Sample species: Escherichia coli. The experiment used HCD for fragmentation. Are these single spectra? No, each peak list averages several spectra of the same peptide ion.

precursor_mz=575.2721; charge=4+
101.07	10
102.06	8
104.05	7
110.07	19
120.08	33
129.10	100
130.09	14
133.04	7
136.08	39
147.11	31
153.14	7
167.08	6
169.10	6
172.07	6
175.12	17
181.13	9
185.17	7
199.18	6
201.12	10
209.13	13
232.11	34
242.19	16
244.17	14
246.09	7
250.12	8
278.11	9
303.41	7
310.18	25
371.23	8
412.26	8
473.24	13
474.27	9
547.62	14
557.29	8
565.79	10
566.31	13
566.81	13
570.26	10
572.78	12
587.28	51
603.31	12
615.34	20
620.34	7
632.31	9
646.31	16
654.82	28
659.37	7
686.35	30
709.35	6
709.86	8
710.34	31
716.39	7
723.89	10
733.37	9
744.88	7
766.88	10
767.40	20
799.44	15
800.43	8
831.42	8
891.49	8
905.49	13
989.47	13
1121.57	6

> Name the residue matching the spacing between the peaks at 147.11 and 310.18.
Difference 163.07, in line with tyrosine (Y) (residue mass 163.06).

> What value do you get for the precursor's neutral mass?
That works out to 2297.059 Da: (m/z − 1.00728) × 4.

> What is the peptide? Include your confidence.
LKEVMEYH[Phospho]NFQLVNYYK
Confidence: 99%

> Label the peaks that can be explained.
147.11,y(1)
310.18,y(2)
473.24,y(3)
587.28,y(4)
686.35,y(5)
799.44,y(6)
242.19,b(2)
371.23,b(3)
129.10,y(1)-H2O
130.09,y(1)-NH3
570.26,y(4)-NH3
101.07,immonium Q
102.06,immonium E
104.05,immonium M
110.07,immonium H
120.08,immonium F
136.08,immonium Y
800.43,y(6) M+1

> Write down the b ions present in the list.
b2 and b3.

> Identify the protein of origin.
Adenylosuccinate synthetase (purA, P0A7D4), residues 162 to 178.

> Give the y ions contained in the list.
y1, y2, y3, y4, y5 and y6.

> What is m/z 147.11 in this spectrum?
The peak at m/z 147.11 belongs to y(1), i.e. the last residue (K), charge 1+.